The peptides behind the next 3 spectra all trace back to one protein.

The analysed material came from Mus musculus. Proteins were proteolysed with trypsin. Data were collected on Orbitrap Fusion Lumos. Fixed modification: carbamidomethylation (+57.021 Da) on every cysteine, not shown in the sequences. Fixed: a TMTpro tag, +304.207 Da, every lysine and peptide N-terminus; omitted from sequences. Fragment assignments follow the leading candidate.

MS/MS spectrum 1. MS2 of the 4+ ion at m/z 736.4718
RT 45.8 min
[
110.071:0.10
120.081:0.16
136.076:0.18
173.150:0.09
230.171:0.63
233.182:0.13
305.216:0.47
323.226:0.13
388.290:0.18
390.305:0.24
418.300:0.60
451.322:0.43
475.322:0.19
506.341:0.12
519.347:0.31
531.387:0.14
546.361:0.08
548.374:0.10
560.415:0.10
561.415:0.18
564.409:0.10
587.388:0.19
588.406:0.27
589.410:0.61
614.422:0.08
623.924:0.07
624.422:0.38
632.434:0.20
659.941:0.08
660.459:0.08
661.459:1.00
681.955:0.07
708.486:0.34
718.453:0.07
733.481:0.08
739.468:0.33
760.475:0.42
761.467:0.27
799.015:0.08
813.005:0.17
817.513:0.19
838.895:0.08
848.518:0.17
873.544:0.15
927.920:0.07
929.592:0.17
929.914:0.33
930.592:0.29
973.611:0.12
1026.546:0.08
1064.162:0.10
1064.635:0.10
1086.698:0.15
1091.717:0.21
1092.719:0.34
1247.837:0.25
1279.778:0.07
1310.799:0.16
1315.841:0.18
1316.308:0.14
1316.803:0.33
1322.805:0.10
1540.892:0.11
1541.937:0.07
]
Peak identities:
451.322,y1
564.409,y2
661.459,y3
1247.837,y6
624.422,y6^2
659.941,y7^2
733.481,y8^2
418.300,b1
519.347,b2
632.434,b3
817.513,b5
930.592,b6
681.955,b7^2
739.468,b8^2
813.005,b9^2
848.518,b10^2
614.422,b3-H2O
390.305,a1
587.388,int PGK
120.081,immonium F
305.216,intact tag
Best hit: LTIQGLKDFAPGKPLK
Reliability: 99%
Not ruled out: nothing close

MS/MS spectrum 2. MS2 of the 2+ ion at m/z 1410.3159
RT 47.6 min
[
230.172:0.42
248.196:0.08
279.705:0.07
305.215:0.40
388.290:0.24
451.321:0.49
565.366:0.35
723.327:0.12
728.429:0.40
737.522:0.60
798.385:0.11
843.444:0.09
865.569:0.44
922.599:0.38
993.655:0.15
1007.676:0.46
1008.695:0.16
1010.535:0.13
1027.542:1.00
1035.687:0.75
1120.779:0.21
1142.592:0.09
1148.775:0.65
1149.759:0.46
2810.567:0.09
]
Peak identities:
451.321,y1
565.366,y2
728.429,y3
843.444,y4
1027.542,y6
737.522,b1
865.569,b2
922.599,b3
1035.687,b4
1148.775,b5
1120.779,a5
305.215,intact tag
Best hit: KQGLLPLTFADPSDYNK
Reliability: 99%
Not ruled out: nothing close

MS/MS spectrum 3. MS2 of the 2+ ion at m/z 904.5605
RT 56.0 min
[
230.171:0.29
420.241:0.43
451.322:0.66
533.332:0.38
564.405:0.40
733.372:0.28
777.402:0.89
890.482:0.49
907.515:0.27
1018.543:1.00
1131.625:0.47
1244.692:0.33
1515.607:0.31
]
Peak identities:
451.322,y1
564.405,y2
420.241,b1
533.332,b2
777.402,b4
890.482,b5
1018.543,b6
1131.625,b7
Best hit: DLEDLQILIK
Reliability: 99%
Not ruled out: nothing close

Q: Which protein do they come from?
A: Aconitate hydratase, mitochondrial (Aco2, Q99KI0).

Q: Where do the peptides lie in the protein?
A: DLEDLQILIK (578-587), KQGLLPLTFADPSDYNK (701-717), LTIQGLKDFAPGKPLK (724-739).

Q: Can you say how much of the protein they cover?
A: 6% coverage, from 43 of 780 residues.